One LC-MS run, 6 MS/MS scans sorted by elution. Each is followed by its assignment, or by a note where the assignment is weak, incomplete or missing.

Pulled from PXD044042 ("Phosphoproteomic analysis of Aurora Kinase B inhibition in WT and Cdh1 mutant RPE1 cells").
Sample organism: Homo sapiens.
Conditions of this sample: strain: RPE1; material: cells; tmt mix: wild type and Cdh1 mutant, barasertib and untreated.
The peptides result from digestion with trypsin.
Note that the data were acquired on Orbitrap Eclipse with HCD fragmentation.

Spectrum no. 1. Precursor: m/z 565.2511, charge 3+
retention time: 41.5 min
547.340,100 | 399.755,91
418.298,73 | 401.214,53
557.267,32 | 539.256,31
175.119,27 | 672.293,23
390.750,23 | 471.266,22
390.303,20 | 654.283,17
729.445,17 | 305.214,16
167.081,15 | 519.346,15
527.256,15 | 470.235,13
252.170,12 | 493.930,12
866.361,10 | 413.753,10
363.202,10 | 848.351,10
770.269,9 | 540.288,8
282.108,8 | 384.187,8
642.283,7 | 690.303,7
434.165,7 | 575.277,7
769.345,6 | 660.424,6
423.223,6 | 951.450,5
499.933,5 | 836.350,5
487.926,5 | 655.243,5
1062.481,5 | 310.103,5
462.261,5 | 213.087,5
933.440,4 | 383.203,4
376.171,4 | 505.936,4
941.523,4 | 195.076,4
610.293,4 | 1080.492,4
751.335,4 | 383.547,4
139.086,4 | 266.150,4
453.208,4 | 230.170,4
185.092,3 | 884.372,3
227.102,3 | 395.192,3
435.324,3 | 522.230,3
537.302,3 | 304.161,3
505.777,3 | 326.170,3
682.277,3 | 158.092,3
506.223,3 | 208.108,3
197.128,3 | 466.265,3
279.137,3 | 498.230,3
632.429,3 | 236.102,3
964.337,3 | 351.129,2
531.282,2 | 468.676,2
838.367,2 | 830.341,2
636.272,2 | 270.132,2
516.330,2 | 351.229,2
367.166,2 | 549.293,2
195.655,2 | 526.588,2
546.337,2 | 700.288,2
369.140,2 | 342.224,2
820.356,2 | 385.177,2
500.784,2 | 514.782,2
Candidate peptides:
  (tmtpro)-LEIS(ph)PDSS(ph)PER, probability 0.99
Chemical formula: C59[13C]7H111N15[15N]2O30P2
Explained intensity: 49%
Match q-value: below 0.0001
Observed mass: 1692.731 Da
Order not fixed by the main ion series: S7-S8
Ions assigned: {"158.092": "y(1)-NH3", "175.119": "y(1)", "185.092": "int(PD-CO)", "213.087": "int(PD)", "227.102": "int(PE)", "279.137": "y(5)-H3PO4 2+", "304.161": "y(2)", "305.214": "intact tag", "383.203": "y(3)-H2O", "384.187": "y(3)-NH3", "385.177": "y(7)-H3PO4 2+", "390.303": "a(1)", "401.214": "y(3)", "418.298": "b(1)", "434.165": "y(7) 2+", "468.676": "y(8)-H3PO4 2+", "470.235": "y(4)-H3PO4", "519.346": "a(2)", "547.340": "b(2)", "557.267": "y(5)-H3PO4", "632.429": "a(3)", "655.243": "y(5)", "660.424": "b(3)", "672.293": "y(6)-H3PO4", "729.445": "b(4)-H3PO4", "769.345": "y(7)-H3PO4", "770.269": "y(6)", "941.523": "b(6)-H3PO4"}

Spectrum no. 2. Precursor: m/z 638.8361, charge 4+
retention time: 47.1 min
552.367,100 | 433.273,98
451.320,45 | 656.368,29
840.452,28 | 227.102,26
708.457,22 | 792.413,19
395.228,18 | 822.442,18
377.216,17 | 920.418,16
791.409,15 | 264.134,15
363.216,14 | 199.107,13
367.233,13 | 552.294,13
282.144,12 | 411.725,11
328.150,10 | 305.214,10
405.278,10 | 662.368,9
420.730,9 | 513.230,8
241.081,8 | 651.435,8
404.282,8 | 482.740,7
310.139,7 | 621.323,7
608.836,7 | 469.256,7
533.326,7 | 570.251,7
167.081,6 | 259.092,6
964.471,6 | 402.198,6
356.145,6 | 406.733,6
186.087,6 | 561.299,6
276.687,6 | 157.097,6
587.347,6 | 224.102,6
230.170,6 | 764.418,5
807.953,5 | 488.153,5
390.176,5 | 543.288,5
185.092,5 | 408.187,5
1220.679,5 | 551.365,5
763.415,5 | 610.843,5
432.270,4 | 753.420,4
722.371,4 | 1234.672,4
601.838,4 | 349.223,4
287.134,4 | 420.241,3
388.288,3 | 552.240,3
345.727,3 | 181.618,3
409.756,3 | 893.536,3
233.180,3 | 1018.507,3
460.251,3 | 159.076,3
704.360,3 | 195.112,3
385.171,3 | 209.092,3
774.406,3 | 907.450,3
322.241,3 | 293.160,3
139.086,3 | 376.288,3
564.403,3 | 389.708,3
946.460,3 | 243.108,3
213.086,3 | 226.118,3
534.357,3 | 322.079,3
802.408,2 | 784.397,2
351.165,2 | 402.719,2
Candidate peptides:
  (tmtpro)-QPGS(ph)PSPPSIPETGQGVTK(tmtpro), probability 0.99
Chemical formula: C96[13C]14H181N24[15N]4O38P
Explained intensity: 63%
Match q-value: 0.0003
Observed mass: 2551.315 Da
Order not fixed by the main ion series: P2-G3, S4-S6, P7-I10, P11-T13, G14-Q15
Ions assigned: {"157.097": "int(GV)", "159.076": "int(TG)", "167.081": "int(PS-H2O)", "185.092": "int(PS)", "186.087": "int(GQ)", "195.112": "int(PP)", "199.107": "int(PE-CO)", "209.092": "int(PE-H2O)", "227.102": "int(PE)", "243.108": "int(GQG)", "264.134": "int(PSP-H2O)", "276.687": "y(2) 2+", "282.144": "int(PSP)", "287.134": "int(TGQ)", "305.214": "intact tag", "310.139": "int(PET-H2O)", "322.079": "int(PGS(ph))", "328.150": "int(PET)", "345.727": "y(4)-H2O 2+", "385.171": "int(PETG)", "395.228": "int(PPSI)", "405.278": "a(1)", "409.756": "y(5)-H2O 2+", "433.273": "b(1)", "451.320": "y(1)", "513.230": "int(PETGQ)", "534.357": "y(2)-H2O", "552.367": "y(2)", "570.251": "int(PETGQG)", "587.347": "b(3)", "601.838": "y(9)-H2O 2+", "610.843": "y(9) 2+", "621.323": "int(PPSIPE)", "651.435": "y(3)", "656.368": "b(4)-H3PO4", "708.457": "y(4)", "753.420": "b(5)-H3PO4", "807.953": "y(13) 2+", "840.452": "b(6)-H3PO4", "893.536": "y(6)", "920.418": "b(6)-H2O", "1220.679": "y(9)", "1234.672": "b(10)-H3PO4"}

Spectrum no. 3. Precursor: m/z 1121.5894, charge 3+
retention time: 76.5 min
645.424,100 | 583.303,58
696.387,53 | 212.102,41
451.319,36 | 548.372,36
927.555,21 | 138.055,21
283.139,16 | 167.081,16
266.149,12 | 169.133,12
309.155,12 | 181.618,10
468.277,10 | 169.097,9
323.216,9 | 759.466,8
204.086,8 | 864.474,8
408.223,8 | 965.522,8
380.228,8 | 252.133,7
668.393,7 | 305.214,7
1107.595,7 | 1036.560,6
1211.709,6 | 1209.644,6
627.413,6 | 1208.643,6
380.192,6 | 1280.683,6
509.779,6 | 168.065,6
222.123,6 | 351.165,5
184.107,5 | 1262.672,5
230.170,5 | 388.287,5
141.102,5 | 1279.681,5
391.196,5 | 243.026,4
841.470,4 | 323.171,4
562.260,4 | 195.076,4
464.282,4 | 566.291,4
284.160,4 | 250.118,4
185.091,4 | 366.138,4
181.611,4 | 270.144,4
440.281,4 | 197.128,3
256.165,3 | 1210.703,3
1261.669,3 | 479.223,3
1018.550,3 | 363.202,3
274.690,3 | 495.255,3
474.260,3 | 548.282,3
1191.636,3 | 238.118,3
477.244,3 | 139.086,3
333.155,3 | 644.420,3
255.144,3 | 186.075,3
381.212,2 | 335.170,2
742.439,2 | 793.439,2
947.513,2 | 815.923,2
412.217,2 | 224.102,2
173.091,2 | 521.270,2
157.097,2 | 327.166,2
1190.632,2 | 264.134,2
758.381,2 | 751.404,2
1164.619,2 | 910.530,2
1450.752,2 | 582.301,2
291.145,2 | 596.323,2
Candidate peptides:
  (tmtpro)-YDIPATAATATS(ph)PTPNPVPSVPANPPK(tmtpro), probability 0.65
  (tmtpro)-YDIPATAATATSPT(ph)PNPVPSVPANPPK(tmtpro), probability 0.25
  (tmtpro)-YDIPATAATAT(ph)SPTPNPVPSVPANPPK(tmtpro), probability 0.05
Observed mass: 3361.746 Da
Ions assigned under the best match: {"141.102": "int(PA-CO)", "157.097": "int(PS-CO)", "167.081": "int(PS-H2O)", "169.097": "int(PA)", "169.133": "int(PV-CO)", "173.091": "int(AT)", "184.107": "int(PN-CO)", "185.091": "int(PS)", "197.128": "int(PV)", "212.102": "int(PN)", "252.133": "int(PAT-H2O)", "266.149": "int(VPS-H2O)", "270.144": "int(PAT)", "274.690": "y(2) 2+", "283.139": "int(PAN)", "284.160": "int(VPS)", "305.214": "intact tag", "309.155": "int(PNP)", "323.216": "y(3) 2+", "380.192": "int(PANP)", "381.212": "int(PVPS)", "408.223": "int(PNPV)", "412.217": "int(PATAA)", "440.281": "a(1)", "451.319": "y(1)", "464.282": "y(6) 2+", "468.277": "b(1)", "477.244": "int(PANPP)", "548.372": "y(2)", "566.291": "int(PSVPAN)", "583.303": "b(2)", "627.413": "y(3)-H2O", "645.424": "y(3)", "668.393": "a(3)", "696.387": "b(3)", "742.439": "y(4)-NH3", "759.466": "y(4)", "793.439": "b(4)", "864.474": "b(5)", "910.530": "y(6)-NH3", "927.555": "y(6)", "947.513": "b(6)-H2O", "965.522": "b(6)", "1018.550": "b(7)-H2O", "1036.560": "b(7)", "1107.595": "b(8)", "1190.632": "b(9)-H2O", "1191.636": "b(9)-H2O iso1", "1208.643": "b(9)", "1209.644": "b(9) iso1", "1210.703": "y(9)", "1261.669": "b(10)-H2O", "1279.681": "b(10)", "1280.683": "b(10) iso1"}

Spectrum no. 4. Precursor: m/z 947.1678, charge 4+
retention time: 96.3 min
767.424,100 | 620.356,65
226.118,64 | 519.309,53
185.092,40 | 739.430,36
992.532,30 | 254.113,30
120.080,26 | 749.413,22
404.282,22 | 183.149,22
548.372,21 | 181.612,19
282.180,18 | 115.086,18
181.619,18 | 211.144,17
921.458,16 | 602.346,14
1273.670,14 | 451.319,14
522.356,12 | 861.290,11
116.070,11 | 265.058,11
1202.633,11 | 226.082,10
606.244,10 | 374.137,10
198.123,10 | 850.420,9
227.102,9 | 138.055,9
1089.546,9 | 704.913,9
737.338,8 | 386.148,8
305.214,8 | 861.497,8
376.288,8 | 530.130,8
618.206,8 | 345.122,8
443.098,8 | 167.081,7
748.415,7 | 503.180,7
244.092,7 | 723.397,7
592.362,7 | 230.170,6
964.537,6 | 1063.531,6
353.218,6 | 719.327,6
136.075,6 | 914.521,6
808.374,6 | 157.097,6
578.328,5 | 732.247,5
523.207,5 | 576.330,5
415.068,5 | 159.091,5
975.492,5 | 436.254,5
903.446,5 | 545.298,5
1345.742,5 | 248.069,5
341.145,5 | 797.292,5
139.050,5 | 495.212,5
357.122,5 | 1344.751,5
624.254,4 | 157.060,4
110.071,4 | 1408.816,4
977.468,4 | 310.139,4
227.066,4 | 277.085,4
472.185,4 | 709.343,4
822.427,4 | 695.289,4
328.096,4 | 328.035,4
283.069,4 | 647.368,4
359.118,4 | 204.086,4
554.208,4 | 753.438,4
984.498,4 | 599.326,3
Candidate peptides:
  (tmtpro)-VDTFPQPLAAPQC(cam)HTLLAPEM(ox)EDNEMSC(cam)S(ph)P, probability 0.50
  (tmtpro)-VDTFPQPLAAPQC(cam)HTLLAPEMEDNEM(ox)SC(cam)S(ph)P, probability 0.40
Observed mass: 3784.642 Da
Ions assigned under the best match: {"110.071": "imm H", "116.070": "y(1)", "120.080": "imm F", "185.092": "y(2)-H3PO4", "265.058": "y(2)-H2O", "282.180": "int(PLA)", "283.069": "y(2)", "305.214": "intact tag", "345.122": "y(3)-H3PO4", "353.218": "int(PLAA)", "359.118": "int(EDN)", "374.137": "int(PEM(ox))", "376.288": "a(1)", "386.148": "int(PQC(cam))", "404.282": "b(1)", "415.068": "int(SC(cam)S(ph))", "436.254": "int(PQPL)", "443.098": "y(3)", "503.180": "int(PEM(ox)E)", "519.309": "b(2)", "523.207": "int(PQC(cam)H)", "530.130": "y(4)", "578.328": "int(PQPLAA)", "592.362": "a(3)", "602.346": "b(3)-H2O", "618.206": "int(PEM(ox)ED)", "620.356": "b(3)", "624.254": "int(PQC(cam)HT)", "732.247": "int(PEM(ox)EDN)", "737.338": "int(PQC(cam)HTL)", "739.430": "a(4)", "749.413": "b(4)-H2O", "767.424": "b(4)", "964.537": "a(6)", "984.498": "b(15) 2+", "992.532": "b(6)", "1344.751": "b(10)"}

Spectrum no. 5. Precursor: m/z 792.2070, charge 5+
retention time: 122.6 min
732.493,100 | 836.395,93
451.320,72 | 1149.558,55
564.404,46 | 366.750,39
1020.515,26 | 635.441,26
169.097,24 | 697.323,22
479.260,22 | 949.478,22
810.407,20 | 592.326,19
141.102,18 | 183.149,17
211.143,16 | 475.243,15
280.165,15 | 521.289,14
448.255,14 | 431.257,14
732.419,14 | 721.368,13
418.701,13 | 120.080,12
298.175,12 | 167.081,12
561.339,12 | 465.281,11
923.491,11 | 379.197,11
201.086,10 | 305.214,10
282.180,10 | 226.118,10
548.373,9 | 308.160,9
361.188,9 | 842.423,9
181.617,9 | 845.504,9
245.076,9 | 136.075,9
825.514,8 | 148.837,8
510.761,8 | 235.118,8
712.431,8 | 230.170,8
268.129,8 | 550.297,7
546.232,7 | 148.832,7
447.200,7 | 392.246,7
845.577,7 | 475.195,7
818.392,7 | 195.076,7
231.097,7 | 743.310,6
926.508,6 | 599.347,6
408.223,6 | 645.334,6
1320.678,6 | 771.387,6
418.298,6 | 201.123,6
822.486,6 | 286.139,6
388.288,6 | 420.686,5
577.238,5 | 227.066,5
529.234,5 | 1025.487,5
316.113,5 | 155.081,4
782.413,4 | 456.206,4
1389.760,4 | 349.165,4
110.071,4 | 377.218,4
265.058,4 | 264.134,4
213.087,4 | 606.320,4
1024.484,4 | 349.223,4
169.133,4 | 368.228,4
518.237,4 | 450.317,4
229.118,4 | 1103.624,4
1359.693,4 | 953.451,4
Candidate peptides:
  (tmtpro)-SEAEDLAEPLSSTEGVAPLS(ph)QAPS(ph)PLAIPAIK(tmtpro), probability 0.20
  (tmtpro)-SEAEDLAEPLSS(ph)TEGVAPLSQAPS(ph)PLAIPAIK(tmtpro), probability 0.20
  (tmtpro)-SEAEDLAEPLS(ph)STEGVAPLSQAPS(ph)PLAIPAIK(tmtpro), probability 0.15
  (tmtpro)-SEAEDLAEPLSST(ph)EGVAPLSQAPS(ph)PLAIPAIK(tmtpro), probability 0.10
Observed mass: 3955.999 Da
Ions assigned under the best match: {"141.102": "int(AP-CO)", "169.097": "int(AP)", "183.149": "int(PL-CO)", "201.086": "int(EA)", "201.123": "int(LS)", "211.143": "int(PL)", "213.087": "int(TE-H2O)", "227.066": "int(ED-H2O)", "229.118": "int(DL)", "231.097": "int(TE)", "245.076": "int(ED)", "265.058": "int(PS(ph))", "268.129": "int(EGV-H2O)", "280.165": "int(PLS-H2O)", "282.180": "int(APL)", "286.139": "int(EGV)", "298.175": "int(PLS)", "305.214": "intact tag", "316.113": "int(AED)", "366.750": "y(4) 2+", "392.246": "b(1)", "451.320": "y(1)", "475.195": "int(PS(ph)PL)", "521.289": "b(2)", "546.232": "int(PS(ph)PLA)", "564.404": "y(2)", "577.238": "int(PLS(ph)QA)", "592.326": "b(3)", "635.441": "y(3)", "721.368": "b(4)", "732.493": "y(4)", "818.392": "b(5)-H2O", "836.395": "b(5)", "845.577": "y(5)", "949.478": "b(6)", "1020.515": "b(7)", "1149.558": "b(8)", "1359.693": "b(10)"}

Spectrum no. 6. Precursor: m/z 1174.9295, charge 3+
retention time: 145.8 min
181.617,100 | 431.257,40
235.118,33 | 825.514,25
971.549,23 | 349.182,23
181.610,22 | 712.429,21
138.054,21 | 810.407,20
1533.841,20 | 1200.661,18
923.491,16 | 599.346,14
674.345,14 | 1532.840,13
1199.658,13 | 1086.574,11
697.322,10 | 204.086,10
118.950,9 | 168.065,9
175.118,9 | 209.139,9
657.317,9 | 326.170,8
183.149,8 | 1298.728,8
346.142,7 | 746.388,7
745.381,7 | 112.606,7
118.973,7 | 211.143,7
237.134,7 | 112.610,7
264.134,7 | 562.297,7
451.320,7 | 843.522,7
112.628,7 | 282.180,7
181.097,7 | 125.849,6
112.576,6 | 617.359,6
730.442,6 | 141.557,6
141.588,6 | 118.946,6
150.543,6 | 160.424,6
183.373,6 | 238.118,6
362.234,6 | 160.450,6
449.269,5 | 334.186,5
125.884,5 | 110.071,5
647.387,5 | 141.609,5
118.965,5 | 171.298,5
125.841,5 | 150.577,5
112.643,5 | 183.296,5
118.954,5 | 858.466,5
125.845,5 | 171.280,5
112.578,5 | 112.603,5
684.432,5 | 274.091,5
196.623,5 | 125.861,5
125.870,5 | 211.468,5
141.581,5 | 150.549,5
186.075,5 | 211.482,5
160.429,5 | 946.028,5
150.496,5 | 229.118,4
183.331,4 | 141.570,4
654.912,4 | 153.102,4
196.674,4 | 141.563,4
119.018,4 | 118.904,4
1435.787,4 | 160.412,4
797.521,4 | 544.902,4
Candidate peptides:
  (tmtpro)-GS(ph)PALLPST(ph)PTM(ox)PLFPHVLDLLAPLDSSR, probability 0.60
  (tmtpro)-GS(ph)PALLPS(ph)TPTM(ox)PLFPHVLDLLAPLDSSR, probability 0.25
  (tmtpro)-GS(ph)PALLPSTPT(ph)M(ox)PLFPHVLDLLAPLDSSR, probability 0.15
Observed mass: 3521.767 Da
Ions assigned under the best match: {"110.071": "imm H", "175.118": "y(1)", "282.180": "int(PAL)", "326.170": "int(PLD)", "334.186": "int(PHV)", "346.142": "int(PTM(ox))", "349.182": "y(3)", "362.234": "b(1)", "431.257": "b(2)-H3PO4", "562.297": "int(PHVLD)", "599.346": "b(4)-H3PO4", "657.317": "y(6)-NH3", "674.345": "y(6)", "697.322": "b(4)", "712.429": "b(5)-H3PO4", "745.381": "y(7)", "810.407": "b(5)", "825.514": "b(6)-H3PO4", "858.466": "y(8)", "923.491": "b(6)", "971.549": "y(9)", "1086.574": "y(10)", "1199.658": "y(11)", "1200.661": "y(11) iso1", "1298.728": "y(12)", "1435.787": "y(13)", "1532.840": "y(14)", "1533.841": "y(14) iso1"}